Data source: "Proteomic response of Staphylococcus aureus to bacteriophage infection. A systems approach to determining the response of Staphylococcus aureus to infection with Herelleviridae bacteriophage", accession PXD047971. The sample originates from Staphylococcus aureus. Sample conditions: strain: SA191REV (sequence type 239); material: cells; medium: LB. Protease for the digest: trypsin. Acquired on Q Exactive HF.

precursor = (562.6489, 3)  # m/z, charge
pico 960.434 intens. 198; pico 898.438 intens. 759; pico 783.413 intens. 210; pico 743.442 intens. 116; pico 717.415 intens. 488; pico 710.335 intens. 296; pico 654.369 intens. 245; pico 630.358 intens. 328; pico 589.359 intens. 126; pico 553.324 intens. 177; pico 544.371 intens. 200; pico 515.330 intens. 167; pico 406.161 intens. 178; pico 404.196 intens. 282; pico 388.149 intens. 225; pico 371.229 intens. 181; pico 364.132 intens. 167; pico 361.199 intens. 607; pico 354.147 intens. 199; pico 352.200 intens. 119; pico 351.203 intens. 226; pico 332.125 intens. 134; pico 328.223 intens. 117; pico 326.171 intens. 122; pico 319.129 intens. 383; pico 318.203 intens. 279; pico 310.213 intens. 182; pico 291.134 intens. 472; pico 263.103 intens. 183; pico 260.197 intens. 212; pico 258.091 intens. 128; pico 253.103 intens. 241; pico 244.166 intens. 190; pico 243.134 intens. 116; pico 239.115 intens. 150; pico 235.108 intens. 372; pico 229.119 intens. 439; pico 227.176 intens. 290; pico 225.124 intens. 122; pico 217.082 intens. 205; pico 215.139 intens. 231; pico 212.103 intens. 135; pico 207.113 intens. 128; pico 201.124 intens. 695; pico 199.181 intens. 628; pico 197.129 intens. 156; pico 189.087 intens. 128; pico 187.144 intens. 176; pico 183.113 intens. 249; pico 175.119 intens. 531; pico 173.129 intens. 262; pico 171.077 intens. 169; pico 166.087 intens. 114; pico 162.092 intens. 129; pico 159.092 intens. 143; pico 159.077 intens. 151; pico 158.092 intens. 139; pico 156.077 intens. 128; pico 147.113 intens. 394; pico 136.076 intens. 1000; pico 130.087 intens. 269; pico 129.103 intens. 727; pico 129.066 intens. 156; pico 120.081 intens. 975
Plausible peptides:
- LKEQLEEVGATVELK	0.90
Modifications: none | Elemental formula: C74H128N18O26 | Backbone bonds with an ion: 5 of 14 | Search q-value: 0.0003 | From protein: Large ribosomal subunit protein bL12 (rplL, P66061) | Location: 108-122 | Taxon: Staphylococcus aureus | Residues whose order the peaks leave open: L1-E3, Q4-V8, G9-A10, T11-E13
Fragment annotation:
m/z 129.103: y(1)-H2O
m/z 130.087: y(1)-NH3
m/z 147.113: y(1)
m/z 260.197: y(2)
m/z 371.229: b(3)
m/z 589.359: y(5)
m/z 717.415: y(7)